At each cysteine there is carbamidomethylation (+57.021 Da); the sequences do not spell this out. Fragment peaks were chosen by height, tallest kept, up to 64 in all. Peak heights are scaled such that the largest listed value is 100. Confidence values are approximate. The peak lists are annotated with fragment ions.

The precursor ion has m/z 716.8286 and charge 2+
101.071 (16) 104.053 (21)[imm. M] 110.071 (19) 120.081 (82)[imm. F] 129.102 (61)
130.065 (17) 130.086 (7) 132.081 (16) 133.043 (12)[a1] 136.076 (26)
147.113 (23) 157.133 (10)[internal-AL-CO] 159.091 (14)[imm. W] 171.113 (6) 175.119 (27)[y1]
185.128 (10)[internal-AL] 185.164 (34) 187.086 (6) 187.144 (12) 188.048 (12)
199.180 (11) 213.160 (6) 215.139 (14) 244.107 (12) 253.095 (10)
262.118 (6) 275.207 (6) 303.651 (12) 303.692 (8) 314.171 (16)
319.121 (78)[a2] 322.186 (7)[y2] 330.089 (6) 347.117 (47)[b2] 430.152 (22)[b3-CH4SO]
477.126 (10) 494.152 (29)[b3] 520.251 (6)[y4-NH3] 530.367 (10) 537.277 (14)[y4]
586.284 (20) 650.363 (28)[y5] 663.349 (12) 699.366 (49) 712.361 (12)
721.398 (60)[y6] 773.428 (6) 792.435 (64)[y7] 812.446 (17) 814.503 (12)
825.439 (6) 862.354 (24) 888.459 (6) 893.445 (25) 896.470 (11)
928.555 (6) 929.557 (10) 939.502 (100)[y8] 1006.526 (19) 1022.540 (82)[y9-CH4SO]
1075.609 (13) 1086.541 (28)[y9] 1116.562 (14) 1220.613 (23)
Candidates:
1. CWM[+15.9949]FAALNTFR	99%
Elemental formula: C65H93N17O16S2
Theoretical neutral mass: 1431.6428 Da
Precursor mass error: -0.1 ppm
From protein: Aminopeptidase (pepC, A0AAX1K125)
Protein positions: 69-79
Protein's organism: Streptococcus mutans
Observed mass: 1431.643 Da
Likely co-fragmented peptide: KGSSPELIQMFNNGLAALKK, charge 3, m/z 716.06; its peaks: y1 147.113, y2 275.207, y5 530.367, b6 586.284, b7 699.366, b8 812.446, y9 928.555

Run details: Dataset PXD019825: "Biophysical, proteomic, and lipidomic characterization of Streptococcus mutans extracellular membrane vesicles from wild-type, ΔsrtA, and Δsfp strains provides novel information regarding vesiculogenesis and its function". The sample originates from Streptococcus mutans serotype C. Sample details: material: cytoplasmic membrane; medium: Terleckyj defined medium; genotype: wild type. The peptides result from digestion with trypsin. The measurements were made on Q Exactive HF.